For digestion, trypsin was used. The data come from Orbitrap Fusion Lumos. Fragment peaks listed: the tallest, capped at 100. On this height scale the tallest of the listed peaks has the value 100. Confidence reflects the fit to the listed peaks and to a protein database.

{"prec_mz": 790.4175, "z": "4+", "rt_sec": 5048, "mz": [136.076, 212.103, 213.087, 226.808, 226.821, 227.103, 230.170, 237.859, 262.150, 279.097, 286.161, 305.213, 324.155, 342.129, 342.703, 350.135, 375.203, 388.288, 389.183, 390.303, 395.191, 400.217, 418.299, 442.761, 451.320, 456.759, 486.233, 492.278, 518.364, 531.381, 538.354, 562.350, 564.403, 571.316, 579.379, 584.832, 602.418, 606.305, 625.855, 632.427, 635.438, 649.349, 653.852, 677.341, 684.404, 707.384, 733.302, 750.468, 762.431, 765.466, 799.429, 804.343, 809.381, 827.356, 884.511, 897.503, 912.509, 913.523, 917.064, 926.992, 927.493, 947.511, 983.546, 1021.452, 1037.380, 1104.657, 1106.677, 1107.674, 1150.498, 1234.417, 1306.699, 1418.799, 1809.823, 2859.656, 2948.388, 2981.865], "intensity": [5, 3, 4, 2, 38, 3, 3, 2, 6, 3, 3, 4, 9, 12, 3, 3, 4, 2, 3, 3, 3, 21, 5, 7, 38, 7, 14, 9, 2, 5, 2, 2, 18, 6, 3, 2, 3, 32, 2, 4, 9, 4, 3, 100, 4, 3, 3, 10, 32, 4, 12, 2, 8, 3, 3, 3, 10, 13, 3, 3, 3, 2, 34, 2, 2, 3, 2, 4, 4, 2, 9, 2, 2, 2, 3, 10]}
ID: [TMTpro]-HELDIAPPEPPYQPDEIYDALK[TMTpro]
Probability correct: 99%
Also possible: none
Modified residues: a TMTpro tag on the N-terminus and a TMTpro tag on K22
Chemical formula: C133[13C]14H222N28[15N]4O44
Monoisotopic mass: 3157.6469 Da
Precursor mass error: -1.9 ppm
Bond coverage: 11 of 21
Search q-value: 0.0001
Neutral mass: 3157.641 Da
Assigned peaks: imm Y (136.076), b2++ (286.161), intact tag (305.213), int(PPE) (324.155), int(PDE) (342.129), b3++ (342.703), int(YDA) (350.135), int(PYQ) (389.183), int(APPE) (395.191), b4++ (400.217), y1 (451.320), b5++ (456.759), int(PPYQ) (486.233), b6++ (492.278), y2 (564.403), b2 (571.316), y3 (635.438), b9++ (653.852), b3 (684.404), int(PDEIYD) (733.302), y4 (750.468), b4 (799.429), a5 (884.511), b5 (912.509), y5 (913.523), y13++ (926.992), y13++ M+1 (927.493), b6 (983.546), b9 (1306.699)